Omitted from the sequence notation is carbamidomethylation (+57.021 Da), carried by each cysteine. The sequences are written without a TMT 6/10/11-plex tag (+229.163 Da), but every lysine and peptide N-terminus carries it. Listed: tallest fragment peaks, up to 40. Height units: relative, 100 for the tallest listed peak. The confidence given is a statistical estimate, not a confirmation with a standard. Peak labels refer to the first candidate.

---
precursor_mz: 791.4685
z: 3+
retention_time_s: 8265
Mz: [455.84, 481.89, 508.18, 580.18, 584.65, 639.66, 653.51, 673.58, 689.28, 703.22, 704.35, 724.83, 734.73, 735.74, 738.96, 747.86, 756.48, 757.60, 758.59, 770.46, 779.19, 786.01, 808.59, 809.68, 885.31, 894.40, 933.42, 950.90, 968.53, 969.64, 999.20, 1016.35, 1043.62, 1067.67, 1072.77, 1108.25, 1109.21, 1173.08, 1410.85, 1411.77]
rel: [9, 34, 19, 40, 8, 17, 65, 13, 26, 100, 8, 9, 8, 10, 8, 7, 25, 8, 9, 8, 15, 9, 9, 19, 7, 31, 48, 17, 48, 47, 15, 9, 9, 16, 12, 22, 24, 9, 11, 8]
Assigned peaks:
mz,ion
481.89,b4^2
508.18,b2
580.18,b6^2
653.51,b7^2
703.22,b8^2
756.48,y7
757.60,y7 iso1
885.31,b12-18^2
894.40,b12^2
933.42,y15^2
950.90,b13^2
968.53,y9
1067.67,y10
1410.85,y13
1411.77,y13 iso1
Best candidate: FMPKPVFVPDVALIANR, 0.99
Modifications: only the fixed ones
Theoretical neutral mass: 2371.3856 Da
Precursor mass error: -0.8 ppm
Bonds covered: 8 of 16
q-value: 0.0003
Organism: Homo sapiens

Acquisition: Sample source (organism): Homo sapiens. Sample conditions: fraction: 17. For digestion, trypsin was used. MS/MS on Orbitrap Fusion Lumos, fragmentation by CID. Low-resolution MS/MS; allow 0.5 m/z on fragment masses.